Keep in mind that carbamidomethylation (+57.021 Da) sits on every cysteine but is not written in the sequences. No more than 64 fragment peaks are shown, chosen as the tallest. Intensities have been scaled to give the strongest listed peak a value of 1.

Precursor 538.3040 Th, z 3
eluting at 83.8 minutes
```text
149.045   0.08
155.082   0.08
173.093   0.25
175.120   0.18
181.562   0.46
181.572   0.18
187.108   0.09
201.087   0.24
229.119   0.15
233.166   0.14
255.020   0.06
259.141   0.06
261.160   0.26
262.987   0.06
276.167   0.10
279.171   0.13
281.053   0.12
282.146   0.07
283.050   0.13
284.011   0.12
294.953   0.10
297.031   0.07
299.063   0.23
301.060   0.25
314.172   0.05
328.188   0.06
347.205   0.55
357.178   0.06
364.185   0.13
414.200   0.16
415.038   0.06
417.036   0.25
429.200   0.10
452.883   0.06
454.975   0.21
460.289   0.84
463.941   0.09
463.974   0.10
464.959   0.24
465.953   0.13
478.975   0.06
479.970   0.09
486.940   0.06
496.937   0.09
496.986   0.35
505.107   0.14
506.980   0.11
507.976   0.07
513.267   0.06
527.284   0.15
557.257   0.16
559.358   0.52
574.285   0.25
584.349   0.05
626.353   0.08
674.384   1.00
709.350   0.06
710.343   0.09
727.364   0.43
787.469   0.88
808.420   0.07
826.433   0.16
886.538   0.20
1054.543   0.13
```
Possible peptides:
* AELDQK[Acetyl]VLDVLATR (prob. 99%)
Modifications: acetylation on K6 | Calculated mass: 1611.8832 Da | Backbone bonds with an ion: 12 of 13 | Protein match: Dynamin-like GTPase MGM1, mitochondrial (MGM1, P32266) | Location: 566-579 | Order not fixed by the main ion series: A1-E2
Marked peaks: 674.384 [y6+], 787.469 [y7+], 460.289 [y4+], 347.205 [y3+], 559.358 [y5+], 727.364 [b6+], 173.093 [a2+], 201.087 [b2+], 886.538 [y8+], 175.120 [y1+], 826.433 [b7+], 414.200 [int. DQK[Acetyl]], 557.257 [b5+], 229.119 [int. LD], 527.284 [int. LDQK[Acetyl]], 364.185 [b6++], 1054.543 [b9+], 429.200 [b4+], 276.167 [y2+], 710.343 [b6-NH3+], 808.420 [b7-H2O+], 513.267 [int. DQK[Acetyl]V], 328.188 [int. VLD], 357.178 [int. LDQ], 709.350 [b6-H2O+], 259.141 [y2-NH3+], 314.172 [b3+]

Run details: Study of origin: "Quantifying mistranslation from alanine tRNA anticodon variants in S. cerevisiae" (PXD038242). Sample: Saccharomyces cerevisiae. The study measures how much alanine is wrongly incorporated into yeast proteins when cells express one of 57 alanine tRNAs with altered anticodons. Each strain carries a single-copy plasmid with one tRNA variant under doxycycline induction, and the proteome is analysed by LC-MS/MS to detect substitutions of the codon-specified amino acid by alanine. Sample details: material: cells; medium: medium lacking leucine and uracil. The peptides come from proteins digested with trypsin. Instrument: Orbitrap Eclipse; fragmentation: HCD.